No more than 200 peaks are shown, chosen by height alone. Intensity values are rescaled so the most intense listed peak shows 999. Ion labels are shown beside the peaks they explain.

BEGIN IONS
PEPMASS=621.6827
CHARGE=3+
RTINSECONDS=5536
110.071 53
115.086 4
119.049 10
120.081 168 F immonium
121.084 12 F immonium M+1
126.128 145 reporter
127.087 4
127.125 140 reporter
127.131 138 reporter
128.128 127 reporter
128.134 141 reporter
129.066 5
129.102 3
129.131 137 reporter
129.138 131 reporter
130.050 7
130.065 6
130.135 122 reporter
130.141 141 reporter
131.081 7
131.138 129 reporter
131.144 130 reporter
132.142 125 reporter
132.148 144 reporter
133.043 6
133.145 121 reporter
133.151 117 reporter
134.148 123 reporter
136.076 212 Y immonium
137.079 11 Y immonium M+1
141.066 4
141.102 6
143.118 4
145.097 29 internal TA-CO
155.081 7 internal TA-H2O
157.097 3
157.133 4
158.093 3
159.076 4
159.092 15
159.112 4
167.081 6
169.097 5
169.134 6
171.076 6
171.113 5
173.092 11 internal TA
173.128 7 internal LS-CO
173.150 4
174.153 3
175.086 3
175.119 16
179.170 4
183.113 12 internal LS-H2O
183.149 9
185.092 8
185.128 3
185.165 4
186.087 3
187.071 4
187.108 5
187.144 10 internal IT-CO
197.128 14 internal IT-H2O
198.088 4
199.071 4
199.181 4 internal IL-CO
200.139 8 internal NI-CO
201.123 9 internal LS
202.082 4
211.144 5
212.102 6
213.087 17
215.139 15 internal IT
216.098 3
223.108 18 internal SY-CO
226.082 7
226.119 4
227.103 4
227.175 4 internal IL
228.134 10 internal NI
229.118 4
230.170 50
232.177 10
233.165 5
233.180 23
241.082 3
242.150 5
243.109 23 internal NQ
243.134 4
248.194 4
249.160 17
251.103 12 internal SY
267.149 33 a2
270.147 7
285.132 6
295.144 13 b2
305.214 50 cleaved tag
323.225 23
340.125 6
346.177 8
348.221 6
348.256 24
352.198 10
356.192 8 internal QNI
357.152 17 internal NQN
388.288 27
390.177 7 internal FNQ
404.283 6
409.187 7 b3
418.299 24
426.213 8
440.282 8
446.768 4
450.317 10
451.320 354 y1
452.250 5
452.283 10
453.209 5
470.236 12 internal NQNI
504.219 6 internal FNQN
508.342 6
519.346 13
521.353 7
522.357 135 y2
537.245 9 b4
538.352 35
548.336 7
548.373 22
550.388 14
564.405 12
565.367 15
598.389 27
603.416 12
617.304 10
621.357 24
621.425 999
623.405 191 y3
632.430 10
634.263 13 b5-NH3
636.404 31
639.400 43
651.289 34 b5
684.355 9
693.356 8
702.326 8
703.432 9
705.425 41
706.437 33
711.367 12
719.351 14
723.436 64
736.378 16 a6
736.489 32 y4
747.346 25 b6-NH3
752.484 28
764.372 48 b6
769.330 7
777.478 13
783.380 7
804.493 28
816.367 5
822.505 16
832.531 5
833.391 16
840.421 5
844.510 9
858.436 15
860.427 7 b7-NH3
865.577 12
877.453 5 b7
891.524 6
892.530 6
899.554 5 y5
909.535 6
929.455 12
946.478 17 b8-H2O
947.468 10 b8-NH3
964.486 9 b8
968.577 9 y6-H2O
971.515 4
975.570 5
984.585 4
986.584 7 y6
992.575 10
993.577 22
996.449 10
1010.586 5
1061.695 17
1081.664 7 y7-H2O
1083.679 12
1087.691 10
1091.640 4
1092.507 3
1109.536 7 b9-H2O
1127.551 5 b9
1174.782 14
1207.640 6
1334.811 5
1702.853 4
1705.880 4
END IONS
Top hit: FFNQNILSYITAK(+304.21) - 99%
Modifications: a TMTpro tag on K13
Chemical formula: C82[13C]7H136N18[15N]2O23
Bonds covered: 11 of 12
Protein match: Striatin interacting protein 2 (Strip2, A0A8I6G7M4)
Taxon: Rattus norvegicus
Residues the ladder does not order: none

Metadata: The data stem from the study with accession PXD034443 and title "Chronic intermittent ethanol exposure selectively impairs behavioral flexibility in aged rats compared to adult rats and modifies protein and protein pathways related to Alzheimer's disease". Organism(s): Rattus norvegicus. Sample conditions: material: hippocampus; time: young adult (8 weeks old at start); tmt mix: ethanol gavage and water gavage rats; fraction: 22. Digested with trypsin. What were the spectra measured on? Q Exactive HF.